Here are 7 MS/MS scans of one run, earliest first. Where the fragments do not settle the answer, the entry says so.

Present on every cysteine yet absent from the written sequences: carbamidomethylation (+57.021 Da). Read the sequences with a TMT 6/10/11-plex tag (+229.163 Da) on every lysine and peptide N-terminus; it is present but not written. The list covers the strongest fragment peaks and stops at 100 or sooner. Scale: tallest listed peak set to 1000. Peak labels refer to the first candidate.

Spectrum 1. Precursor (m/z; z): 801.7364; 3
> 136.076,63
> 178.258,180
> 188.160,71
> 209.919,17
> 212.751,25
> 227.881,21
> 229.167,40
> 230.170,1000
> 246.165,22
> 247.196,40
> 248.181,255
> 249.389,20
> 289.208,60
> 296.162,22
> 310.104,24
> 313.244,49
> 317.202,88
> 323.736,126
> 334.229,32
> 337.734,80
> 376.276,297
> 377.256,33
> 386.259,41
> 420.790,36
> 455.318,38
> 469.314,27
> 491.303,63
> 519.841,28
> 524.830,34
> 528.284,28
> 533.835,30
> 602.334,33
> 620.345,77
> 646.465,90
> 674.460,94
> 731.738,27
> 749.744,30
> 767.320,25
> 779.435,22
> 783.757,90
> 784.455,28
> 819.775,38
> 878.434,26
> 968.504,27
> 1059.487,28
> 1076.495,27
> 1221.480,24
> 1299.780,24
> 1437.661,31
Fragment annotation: y1+ 376.276, y2+ 491.303, y3+ 620.345, y5+ 878.434, b1+ 317.202, b2+ 674.460, b2++ 337.734, b3++ 386.259, b6++ 533.835, y3-H2O+ 602.334, y7-H3PO4+ 1076.495, y10-H3PO4+ 1437.661, b3-H2O++ 377.256, b6-H2O++ 524.830, a1+ 289.208, a2+ 646.465, internal PPT 296.162, immonium Y 136.076, whole tag 230.170
Leading candidate: SKPPPTYES(+79.97)EEEDK (confidence 65%) or SKPPPT(+79.97)YESEEEDK (confidence 20%) or SKPPPTY(+79.97)ESEEEDK (confidence 10%)
Organism: Homo sapiens

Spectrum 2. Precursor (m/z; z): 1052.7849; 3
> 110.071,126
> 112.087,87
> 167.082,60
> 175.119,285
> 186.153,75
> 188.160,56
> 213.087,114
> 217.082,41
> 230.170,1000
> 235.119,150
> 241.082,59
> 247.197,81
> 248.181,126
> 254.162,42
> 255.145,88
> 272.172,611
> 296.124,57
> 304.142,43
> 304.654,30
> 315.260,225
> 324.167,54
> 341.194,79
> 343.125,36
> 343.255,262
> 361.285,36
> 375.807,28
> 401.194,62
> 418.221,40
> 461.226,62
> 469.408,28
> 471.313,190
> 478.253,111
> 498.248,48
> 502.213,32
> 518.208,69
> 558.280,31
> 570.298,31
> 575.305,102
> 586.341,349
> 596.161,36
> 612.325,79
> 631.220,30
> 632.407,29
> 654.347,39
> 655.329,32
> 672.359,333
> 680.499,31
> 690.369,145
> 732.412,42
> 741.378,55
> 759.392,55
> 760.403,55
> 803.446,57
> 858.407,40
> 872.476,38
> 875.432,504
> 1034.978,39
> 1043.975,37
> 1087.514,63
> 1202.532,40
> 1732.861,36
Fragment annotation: y1+ 175.119, y2+ 272.172, b1+ 343.255, b2+ 471.313, b3+ 586.341, b5+ 760.403, b6+ 875.432, b8+ 1087.514, y2-H2O+ 254.162, y2-NH3+ 255.145, y3-H3PO4+ 341.194, y4-H3PO4+ 478.253, y5-H3PO4+ 575.305, y6-H3PO4+ 672.359, y7-H3PO4+ 759.392, y8-H3PO4+ 872.476, b6-NH3+ 858.407, a1+ 315.260, a5+ 732.412, internal DP 213.087, internal DT 217.082, internal PH 235.119, immonium H 110.071, immonium R-NH3 112.087, whole tag 230.170
Leading candidate: LQDSSDPDTGS(+79.97)EEEGSSRLSPPHS(+79.97)PR (confidence 25%) or LQDSSDPDTGSEEEGSS(+79.97)RLSPPHS(+79.97)PR (confidence 25%) or LQDSSDPDTGSEEEGS(+79.97)SRLSPPHS(+79.97)PR (confidence 25%) or LQDSSDPDT(+79.97)GSEEEGSSRLSPPHS(+79.97)PR (confidence 25%)
Organism: Homo sapiens

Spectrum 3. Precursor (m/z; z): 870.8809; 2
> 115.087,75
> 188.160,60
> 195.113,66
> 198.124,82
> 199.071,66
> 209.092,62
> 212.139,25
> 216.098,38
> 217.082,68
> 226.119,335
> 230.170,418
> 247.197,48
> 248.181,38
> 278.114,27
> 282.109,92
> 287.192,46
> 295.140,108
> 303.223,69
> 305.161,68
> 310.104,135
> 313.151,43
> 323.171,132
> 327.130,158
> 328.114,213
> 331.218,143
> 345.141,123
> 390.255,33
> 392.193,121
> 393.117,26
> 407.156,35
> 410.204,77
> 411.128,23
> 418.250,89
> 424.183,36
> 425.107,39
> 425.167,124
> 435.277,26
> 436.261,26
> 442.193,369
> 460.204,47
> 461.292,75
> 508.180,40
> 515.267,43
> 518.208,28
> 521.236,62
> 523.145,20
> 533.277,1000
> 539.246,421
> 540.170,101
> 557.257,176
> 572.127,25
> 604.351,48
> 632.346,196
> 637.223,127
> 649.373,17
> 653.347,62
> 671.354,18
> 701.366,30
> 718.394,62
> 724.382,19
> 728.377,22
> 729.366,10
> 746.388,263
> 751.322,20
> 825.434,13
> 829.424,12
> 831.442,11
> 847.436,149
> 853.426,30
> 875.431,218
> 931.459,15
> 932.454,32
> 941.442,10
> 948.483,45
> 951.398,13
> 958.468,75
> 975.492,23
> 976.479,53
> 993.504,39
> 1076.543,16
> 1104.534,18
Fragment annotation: y4+ 540.170, y5+ 637.223, b1+ 331.218, b2+ 418.250, b3+ 533.277, b4+ 632.346, b5+ 746.388, b6+ 875.431, b7+ 976.479, b8+ 1104.534, y2-H3PO4+ 217.082, y3-H3PO4+ 345.141, y3-H2O+ 425.107, y4-H3PO4+ 442.193, y4-NH3+ 523.145, y5-H3PO4+ 539.246, b3-H2O+ 515.267, b5-H2O+ 728.377, b5-NH3+ 729.366, b7-H2O+ 958.468, a1+ 303.223, a2+ 390.255, a4+ 604.351, a5+ 718.394, a6+ 847.436, a7+ 948.483, a8+ 1076.543, internal PP 195.113, internal QP-CO 198.124, internal QP 226.119, internal QPP 323.171, internal PQS(+79.97) 393.117, whole tag 230.170
Leading candidate: TSDVNETQPPQS(+79.97)E (confidence 99%)
Calculated mass: 1739.7454 Da | Mass error: +1.1 ppm | Share of listed intensity explained: 65% | Organism: Homo sapiens | Order not fixed by the main ion series: P10-E13

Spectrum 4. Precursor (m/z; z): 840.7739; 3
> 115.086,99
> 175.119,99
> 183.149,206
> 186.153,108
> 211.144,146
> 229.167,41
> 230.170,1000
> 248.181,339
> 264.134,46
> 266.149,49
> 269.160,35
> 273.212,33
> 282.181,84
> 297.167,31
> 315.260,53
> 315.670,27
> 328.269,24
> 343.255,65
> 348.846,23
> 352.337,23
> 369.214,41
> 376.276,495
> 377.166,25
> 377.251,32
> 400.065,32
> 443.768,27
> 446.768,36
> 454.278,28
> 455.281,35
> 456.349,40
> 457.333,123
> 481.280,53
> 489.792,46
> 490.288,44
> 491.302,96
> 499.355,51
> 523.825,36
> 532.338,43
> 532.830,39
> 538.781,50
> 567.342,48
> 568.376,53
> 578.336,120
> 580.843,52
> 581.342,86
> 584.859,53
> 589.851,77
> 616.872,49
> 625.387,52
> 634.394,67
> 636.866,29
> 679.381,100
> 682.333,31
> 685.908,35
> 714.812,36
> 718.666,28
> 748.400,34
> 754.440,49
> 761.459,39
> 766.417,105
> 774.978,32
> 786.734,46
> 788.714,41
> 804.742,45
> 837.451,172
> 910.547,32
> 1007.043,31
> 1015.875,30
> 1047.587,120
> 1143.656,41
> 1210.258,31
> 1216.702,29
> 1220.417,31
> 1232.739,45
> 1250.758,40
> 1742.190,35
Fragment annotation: y1+ 376.276, y2+ 491.302, y3+ 578.336, y4+ 679.381, y5+ 766.417, y6+ 837.451, y8+ 1047.587, b1+ 343.255, b2+ 499.355, y5-H2O+ 748.400, b3-H3PO4+ 568.376, b6-H3PO4++ 455.281, b7-H3PO4++ 538.781, a1+ 315.260, internal PIA 282.181, internal PIAS 369.214, whole tag 230.170
Leading candidate: LRS(+79.97)ARNS(+79.97)ISVPIASTSDK (confidence 90%) or LRS(+79.97)ARNSIS(+79.97)VPIASTSDK (confidence 5%)
Calculated mass: 2519.2916 Da | Mass error: +3.3 ppm | Share of listed intensity explained: 46% | Organism: Homo sapiens | Order not fixed by the main ion series: S3-V10, P11-I12

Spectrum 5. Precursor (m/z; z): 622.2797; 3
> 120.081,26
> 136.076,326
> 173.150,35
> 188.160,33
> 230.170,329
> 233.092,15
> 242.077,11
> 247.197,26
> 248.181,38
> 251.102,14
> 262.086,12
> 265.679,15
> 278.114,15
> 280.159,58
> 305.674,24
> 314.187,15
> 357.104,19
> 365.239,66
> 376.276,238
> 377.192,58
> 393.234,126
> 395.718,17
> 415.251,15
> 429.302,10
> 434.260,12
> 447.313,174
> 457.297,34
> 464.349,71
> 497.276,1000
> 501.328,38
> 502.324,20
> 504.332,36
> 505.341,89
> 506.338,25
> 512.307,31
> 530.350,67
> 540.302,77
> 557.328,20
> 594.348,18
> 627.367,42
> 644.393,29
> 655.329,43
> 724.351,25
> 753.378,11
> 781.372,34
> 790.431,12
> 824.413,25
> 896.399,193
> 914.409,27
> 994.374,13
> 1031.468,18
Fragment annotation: y1+ 376.276, y2+ 447.313, y3+ 594.348, b1+ 393.234, b2+ 540.302, b3+ 655.329, b6+ 994.374, y2-H2O+ 429.302, y3-CH4SO+ 530.350, y4-CH4SO+ 644.393, b4-H3PO4+ 724.351, b5-H3PO4+ 781.372, b6-H3PO4+ 896.399, a1+ 365.239, a2+ 512.307, immonium F 120.081, immonium Y 136.076, whole tag 230.170
Leading candidate: YFDS(+79.97)GDYNM(+15.99)AK (confidence 98%)
Calculated mass: 1863.8156 Da | Mass error: +0.9 ppm | Share of listed intensity explained: 49% | Order not fixed by the main ion series: S4-D6, Y7-N8

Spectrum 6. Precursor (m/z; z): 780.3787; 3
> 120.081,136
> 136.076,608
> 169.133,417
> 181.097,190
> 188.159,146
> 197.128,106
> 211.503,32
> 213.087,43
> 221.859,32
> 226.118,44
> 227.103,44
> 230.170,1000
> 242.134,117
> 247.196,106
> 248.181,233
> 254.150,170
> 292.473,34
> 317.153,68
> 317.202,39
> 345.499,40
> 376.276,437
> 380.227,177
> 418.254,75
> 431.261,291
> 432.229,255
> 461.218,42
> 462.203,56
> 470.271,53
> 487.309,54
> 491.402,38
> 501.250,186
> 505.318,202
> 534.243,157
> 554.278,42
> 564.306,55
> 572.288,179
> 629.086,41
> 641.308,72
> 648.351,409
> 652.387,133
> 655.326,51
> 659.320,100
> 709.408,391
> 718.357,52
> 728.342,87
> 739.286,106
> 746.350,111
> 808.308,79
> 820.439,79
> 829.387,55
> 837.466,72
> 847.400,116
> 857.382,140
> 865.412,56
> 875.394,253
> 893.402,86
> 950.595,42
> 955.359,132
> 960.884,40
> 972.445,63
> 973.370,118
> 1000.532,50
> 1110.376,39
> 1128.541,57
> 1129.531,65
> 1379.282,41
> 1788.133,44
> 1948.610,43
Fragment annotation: y1+ 376.276, y2+ 505.318, y3+ 652.387, y4+ 709.408, y5+ 837.466, y6+ 1000.532, b1+ 317.202, b2+ 432.229, b7+ 973.370, y2-H2O+ 487.309, y5-NH3+ 820.439, b3-H3PO4+ 501.250, b4-H3PO4+ 572.288, b5-H3PO4+ 659.320, b5-H2O+ 739.286, b6-H3PO4+ 746.350, b7-H3PO4+ 875.394, b7-H2O+ 955.359, b8-H3PO4+ 972.445, b10-H3PO4+ 1128.541, internal PV-CO 169.133, internal PV 197.128, internal EP 227.103, internal PVG 254.150, immonium F 120.081, immonium Y 136.076, whole tag 230.170
Leading candidate: SDS(+79.97)ASSEPVGIYQGFEK (confidence 95%)
Calculated mass: 2338.1136 Da | Mass error: +0.3 ppm | Share of listed intensity explained: 60% | Organism: Homo sapiens | Order not fixed by the main ion series: S3-E7, P8-I11

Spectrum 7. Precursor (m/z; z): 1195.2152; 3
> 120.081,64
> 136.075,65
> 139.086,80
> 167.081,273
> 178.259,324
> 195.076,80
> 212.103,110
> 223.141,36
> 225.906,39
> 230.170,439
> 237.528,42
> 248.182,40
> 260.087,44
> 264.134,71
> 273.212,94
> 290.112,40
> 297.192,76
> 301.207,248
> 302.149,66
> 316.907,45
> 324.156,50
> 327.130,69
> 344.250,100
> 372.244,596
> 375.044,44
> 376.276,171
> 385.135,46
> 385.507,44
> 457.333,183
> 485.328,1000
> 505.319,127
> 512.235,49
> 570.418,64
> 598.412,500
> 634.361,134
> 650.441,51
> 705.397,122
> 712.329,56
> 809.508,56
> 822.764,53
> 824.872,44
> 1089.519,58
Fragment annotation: y1+ 376.276, y2+ 505.319, y3+ 634.361, y4+ 705.397, b1+ 301.207, b2+ 372.244, b3+ 485.328, b4+ 598.412, b7+ 809.508, y8-H3PO4+ 1089.519, a1+ 273.212, a2+ 344.250, a3+ 457.333, a4+ 570.418, internal PGG 212.103, internal PPE 324.156, immonium F 120.081, immonium Y 136.075, whole tag 230.170
Leading candidate: AALIPGGLS(+79.97)DGQFYSPPESEAGS(+79.97)EEAEEK (confidence 45%) or AALIPGGLSDGQFYS(+79.97)PPESEAGS(+79.97)EEAEEK (confidence 20%) or AALIPGGLS(+79.97)DGQFYS(+79.97)PPESEAGSEEAEEK (confidence 10%) or AALIPGGLSDGQFYSPPES(+79.97)EAGS(+79.97)EEAEEK (confidence 5%)

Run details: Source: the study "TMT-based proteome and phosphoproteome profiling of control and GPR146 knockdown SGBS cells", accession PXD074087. The sample originates from Homo sapiens. The study asks how the orphan receptor GPR146 shapes protein abundance and phosphorylation signalling in human SGBS preadipocytes. Control and GPR146 knockdown cells (three replicates each) were multiplexed with TMT6plex and analysed as total proteome input and as TiO2-enriched phosphopeptides, each fractionated by high-pH reversed phase. Experimental condition: strain: SGBS; material: preadipocyte cells; extract: TiO2-enriched phosphopeptides; multiplexed conditions: control and GPR146 knockdown, 3 replicates each. The protein sample was treated with trypsin for digestion. The measurements used Orbitrap Fusion Lumos as the mass spectrometer and HCD for fragmentation.